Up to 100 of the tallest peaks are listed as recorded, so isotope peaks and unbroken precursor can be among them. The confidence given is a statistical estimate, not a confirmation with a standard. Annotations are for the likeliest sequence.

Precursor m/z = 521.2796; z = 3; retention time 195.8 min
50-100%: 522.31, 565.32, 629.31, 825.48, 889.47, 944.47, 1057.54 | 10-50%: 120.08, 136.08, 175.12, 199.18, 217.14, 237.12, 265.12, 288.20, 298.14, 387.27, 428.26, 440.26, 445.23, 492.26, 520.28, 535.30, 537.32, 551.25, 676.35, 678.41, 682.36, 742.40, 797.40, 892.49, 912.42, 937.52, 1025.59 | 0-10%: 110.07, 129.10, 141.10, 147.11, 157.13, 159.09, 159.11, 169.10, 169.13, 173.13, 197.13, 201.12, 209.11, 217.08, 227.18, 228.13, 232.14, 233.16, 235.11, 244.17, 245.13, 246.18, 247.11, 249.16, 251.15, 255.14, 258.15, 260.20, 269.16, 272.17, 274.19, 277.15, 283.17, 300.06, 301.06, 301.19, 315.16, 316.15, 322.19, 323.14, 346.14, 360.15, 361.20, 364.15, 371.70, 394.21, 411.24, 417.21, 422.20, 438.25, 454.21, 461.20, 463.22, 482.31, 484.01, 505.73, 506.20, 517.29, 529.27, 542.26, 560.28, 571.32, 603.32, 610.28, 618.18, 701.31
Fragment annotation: {"825.48": "y7-CH4SO", "889.47": "y7", "629.31": "y5", "565.32": "y5-CH4SO", "742.40": "y6", "1025.59": "y9-CH4SO", "492.26": "y4", "428.26": "y4-CH4SO", "120.08": "Imm-F", "676.35": "y11++", "445.23": "y7++", "175.12": "y1", "298.14": "int. DTV-H2O", "315.16": "y5++", "560.28": "int. PFDTV", "461.20": "int. PFDT", "110.07": "Imm-H", "364.15": "int. FDT", "346.14": "int. FDT-H2O", "463.22": "int. FDTV", "316.15": "int. DTV", "274.19": "y2", "283.17": "y5-CH4SO++", "371.70": "y6++", "322.19": "int. LHA"}
Peptide: LPFDTVFLHAM[Oxidation]VR (99%)
Modifications: oxidation on M11
Elemental formula: C73H112N18O18S
Mass error: +3.0 ppm
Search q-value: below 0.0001
Order not shown by the fragments: L1-P2, F3-V6, A10-M11

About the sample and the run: The study covers Homo sapiens and Toxoplasma gondii RH. Sample conditions: strain: RH AP2XII-1 mAID / AP2XI-2 mAID; material: infected human foreskin fibroblast cells; genotype: AP2XII-1 and AP2XI-2 conditional double knockdown (auxin-inducible degron); treatment: indole-3-acetic acid (AP2 depletion); time: 48 h; medium: DMEM with 10% fetal bovine serum. The protein sample was treated with trypsin for digestion. Recorded on Q Exactive HF.